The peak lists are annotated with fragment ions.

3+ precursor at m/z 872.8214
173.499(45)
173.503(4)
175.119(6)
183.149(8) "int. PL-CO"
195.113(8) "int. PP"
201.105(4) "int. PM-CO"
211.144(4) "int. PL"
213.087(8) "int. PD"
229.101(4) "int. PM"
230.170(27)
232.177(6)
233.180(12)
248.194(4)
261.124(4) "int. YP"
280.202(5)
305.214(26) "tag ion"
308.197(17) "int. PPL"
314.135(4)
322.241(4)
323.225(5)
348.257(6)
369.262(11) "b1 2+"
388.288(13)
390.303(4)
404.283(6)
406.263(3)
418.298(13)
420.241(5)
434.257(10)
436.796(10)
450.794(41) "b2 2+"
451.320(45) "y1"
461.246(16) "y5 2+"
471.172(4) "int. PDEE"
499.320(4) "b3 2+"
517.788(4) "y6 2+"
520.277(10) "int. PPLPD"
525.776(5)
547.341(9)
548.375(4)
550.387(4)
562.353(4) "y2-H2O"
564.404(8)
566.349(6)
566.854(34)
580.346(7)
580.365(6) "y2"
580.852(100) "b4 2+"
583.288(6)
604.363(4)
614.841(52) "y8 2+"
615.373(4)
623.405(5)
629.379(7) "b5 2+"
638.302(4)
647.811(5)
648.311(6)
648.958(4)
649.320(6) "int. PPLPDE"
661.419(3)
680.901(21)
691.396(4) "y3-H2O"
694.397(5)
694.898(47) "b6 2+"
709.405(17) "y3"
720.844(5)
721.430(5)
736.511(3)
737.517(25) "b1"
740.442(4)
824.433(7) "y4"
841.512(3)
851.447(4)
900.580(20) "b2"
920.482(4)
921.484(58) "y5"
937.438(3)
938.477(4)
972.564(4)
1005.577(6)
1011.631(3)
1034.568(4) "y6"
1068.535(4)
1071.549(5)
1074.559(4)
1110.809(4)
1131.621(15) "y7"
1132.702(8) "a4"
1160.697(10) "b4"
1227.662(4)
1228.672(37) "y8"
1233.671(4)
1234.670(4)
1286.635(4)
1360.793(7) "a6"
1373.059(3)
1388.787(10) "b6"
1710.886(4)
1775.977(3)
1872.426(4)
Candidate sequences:
1. (tmtpro)-K(tmtpro)YPYPMPPLPDEEK(tmtpro) | 99%
Modified residues: a TMTpro tag on the N-terminus, a TMTpro tag on K1 and a TMTpro tag on K14
Chemical formula: C104[13C]21H193N19[15N]6O32S
Calculated mass: 2615.4491 Da
Precursor mass error: -2.6 ppm
Intensity explained: 61%
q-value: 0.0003
From protein: ADAM metallopeptidase domain 22 (Adam22, A0A8I5Y6E8)
Species: Rattus norvegicus
Observed mass: 2615.442 Da
Order not shown by the fragments: none

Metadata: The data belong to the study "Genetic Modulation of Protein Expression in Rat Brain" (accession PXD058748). Derived from Rattus norvegicus. Recorded for this sample: material: whole brain. enzyme=trypsin. MS instrument: Orbitrap Fusion | fragmentation: HCD.